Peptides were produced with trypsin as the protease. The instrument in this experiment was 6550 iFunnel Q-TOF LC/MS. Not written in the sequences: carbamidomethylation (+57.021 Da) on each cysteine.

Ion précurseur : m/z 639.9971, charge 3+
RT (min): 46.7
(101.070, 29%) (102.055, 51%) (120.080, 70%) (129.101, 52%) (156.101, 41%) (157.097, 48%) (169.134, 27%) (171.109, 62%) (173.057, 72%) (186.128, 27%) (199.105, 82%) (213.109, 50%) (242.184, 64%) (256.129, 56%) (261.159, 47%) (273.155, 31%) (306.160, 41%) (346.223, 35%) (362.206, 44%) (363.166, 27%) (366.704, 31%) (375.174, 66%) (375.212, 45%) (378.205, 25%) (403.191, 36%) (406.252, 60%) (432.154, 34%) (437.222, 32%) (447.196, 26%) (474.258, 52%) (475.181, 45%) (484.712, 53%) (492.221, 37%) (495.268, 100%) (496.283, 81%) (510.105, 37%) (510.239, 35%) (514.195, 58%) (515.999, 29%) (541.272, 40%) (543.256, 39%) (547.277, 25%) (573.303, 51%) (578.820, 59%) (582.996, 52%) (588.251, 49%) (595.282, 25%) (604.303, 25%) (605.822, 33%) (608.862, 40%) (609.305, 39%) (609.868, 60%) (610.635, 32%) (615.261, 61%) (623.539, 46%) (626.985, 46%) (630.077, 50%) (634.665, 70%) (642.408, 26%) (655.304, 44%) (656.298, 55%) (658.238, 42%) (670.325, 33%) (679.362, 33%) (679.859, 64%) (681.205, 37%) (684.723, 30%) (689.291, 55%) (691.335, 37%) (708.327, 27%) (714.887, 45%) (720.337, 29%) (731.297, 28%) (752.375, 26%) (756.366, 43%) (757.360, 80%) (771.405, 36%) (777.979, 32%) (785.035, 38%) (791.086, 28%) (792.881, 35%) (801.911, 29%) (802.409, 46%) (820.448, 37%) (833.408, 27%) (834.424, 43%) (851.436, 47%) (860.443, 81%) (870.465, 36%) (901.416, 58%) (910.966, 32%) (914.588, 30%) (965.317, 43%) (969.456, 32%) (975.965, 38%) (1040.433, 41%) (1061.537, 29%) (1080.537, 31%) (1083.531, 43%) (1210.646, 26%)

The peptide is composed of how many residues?
Peptide length = 17 residues.

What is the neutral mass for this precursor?
Evaluating 3 × (m/z − 1.00728) gives 1916.969 Da.

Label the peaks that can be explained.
[(474.26, "y4+"), (306.16, "y5++ +H"), (1210.65, "y10+"), (605.82, "y10++"), (679.36, "y11++ +F"), (714.89, "y12++ +A"), (860.44, "y15++ +GFS"), (910.97, "y16++ +T"), (199.11, "b2+ +PT"), (256.13, "b3+ +G"), (403.19, "b4+ +F"), (708.33, "b7+ +SAF"), (129.10, "y1-H2O+"), (820.45, "y7-NH3+"), (851.44, "y15-H2O++"), (543.26, "b6-H2O+"), (102.06, "Imm-E"), (120.08, "Imm-F")]

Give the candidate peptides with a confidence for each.
* PTGFSAFPFELLHTPEK | 0.99

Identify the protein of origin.
Epoxide hydrolase 1 (EPHX1, P07099), residues 395 to 411.

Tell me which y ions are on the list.
y4, y5, y10, y11, y12, y15 and y16.

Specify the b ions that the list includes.
b2, b3, b4 and b7.